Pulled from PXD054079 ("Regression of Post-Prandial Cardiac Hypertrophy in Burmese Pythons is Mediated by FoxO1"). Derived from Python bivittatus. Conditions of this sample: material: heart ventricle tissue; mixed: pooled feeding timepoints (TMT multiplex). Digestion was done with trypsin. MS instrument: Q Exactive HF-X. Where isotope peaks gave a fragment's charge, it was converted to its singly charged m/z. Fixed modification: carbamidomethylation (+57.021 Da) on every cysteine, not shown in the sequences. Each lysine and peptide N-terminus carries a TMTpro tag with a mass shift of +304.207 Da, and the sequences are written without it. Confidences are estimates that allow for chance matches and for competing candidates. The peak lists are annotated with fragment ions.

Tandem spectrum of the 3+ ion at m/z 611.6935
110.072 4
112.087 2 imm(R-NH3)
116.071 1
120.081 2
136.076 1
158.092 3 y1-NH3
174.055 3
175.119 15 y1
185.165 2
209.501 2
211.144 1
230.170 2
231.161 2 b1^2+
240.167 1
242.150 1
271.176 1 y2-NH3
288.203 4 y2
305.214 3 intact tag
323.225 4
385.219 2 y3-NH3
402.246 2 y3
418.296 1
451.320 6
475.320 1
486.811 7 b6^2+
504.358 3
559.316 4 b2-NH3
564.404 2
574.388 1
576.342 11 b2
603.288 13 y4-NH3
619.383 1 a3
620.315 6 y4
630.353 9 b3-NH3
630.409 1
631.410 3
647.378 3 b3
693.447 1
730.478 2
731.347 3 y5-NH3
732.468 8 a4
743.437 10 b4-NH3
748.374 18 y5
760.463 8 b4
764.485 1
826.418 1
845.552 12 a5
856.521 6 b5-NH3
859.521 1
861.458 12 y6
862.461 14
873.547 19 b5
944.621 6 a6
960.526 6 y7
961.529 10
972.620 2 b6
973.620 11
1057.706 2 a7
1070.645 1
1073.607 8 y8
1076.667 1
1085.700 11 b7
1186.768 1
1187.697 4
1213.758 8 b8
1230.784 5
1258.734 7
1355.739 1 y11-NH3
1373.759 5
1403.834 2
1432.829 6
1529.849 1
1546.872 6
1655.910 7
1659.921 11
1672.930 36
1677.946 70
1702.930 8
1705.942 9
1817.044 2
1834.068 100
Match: RDALLVIQW(diox)NIR (90%)
Modified residues: dioxidation on W9 | Calculated mass: 1832.0593 Da | Explained intensity: 38% | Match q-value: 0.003 | From protein: Myosin heavy chain, cardiac muscle isoform isoform X3 (LOC103050634, A0A9F2QWV4) | Taxon: Python bivittatus | Order not shown by the fragments: none